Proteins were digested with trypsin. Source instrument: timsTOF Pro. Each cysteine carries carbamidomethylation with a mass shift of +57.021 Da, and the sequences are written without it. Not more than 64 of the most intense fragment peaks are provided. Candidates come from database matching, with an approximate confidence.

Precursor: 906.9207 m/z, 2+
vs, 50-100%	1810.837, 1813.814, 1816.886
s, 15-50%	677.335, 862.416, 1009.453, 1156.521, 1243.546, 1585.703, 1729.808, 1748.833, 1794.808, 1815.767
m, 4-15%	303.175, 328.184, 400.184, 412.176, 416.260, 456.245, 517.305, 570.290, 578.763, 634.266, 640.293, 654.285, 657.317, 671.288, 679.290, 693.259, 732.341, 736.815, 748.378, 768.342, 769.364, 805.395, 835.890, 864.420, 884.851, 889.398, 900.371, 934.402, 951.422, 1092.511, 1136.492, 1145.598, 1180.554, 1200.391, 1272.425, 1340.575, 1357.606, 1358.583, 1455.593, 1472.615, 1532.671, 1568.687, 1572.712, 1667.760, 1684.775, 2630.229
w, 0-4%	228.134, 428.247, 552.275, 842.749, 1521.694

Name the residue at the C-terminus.
Arginine, R.

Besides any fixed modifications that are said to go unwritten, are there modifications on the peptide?
Yes. Present: oxidation on M9.

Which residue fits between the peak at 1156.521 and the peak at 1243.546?
A gap of 87.025 fits serine (S), residue mass 87.032.

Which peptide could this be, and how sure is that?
{"GAVLDNSFM(+15.99)GGACTLQR": "confident"}

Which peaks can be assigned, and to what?
ion	m/z
b3	228.134
y2	303.175
int(VLD)	328.184
y3	416.260
a5	428.247
b5	456.245
y4	517.305
b6-H2O	552.275
b6	570.290
y10++	578.763
b7-NH3	640.293
b7	657.317
y5	677.335
y12++	679.290
y13++	736.815
y6	748.378
y7	805.395
y8	862.416
b9-NH3	934.402
b9	951.422
y9	1009.453
b12	1136.492
y10	1156.521
y11	1243.546
y12-NH3	1340.575
y12	1357.606
y13-NH3	1455.593
y13	1472.615
y14-NH3	1568.687
y14	1585.703
y15-NH3	1667.760
y15	1684.775

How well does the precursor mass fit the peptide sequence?
The computed m/z is 906.9220; the error is therefore -1.4 ppm.

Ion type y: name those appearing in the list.
y2, y3, y4, y5, y6, y7, y8, y9, y10, y11, y12, y13, y14 and y15.